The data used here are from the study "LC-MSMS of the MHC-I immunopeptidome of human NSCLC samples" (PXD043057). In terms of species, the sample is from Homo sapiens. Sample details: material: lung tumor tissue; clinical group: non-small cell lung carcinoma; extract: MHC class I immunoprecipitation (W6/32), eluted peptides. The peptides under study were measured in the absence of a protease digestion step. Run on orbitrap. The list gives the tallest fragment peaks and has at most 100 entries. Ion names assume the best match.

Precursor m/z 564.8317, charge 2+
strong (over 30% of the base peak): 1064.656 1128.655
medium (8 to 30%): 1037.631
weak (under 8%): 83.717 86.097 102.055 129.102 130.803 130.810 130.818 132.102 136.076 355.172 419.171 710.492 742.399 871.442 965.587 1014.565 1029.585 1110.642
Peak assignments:
y6: 710.492
b3: 419.171
b3-CH4SO: 355.172
parent: 1128.655
imm. L/I: 86.097
Proposed peptides:
1. M[Oxidation]RDPIRILV (confidence 0.60)
2. something unlisted (confidence 0.40)
Precursor neutral mass: 1127.649 Da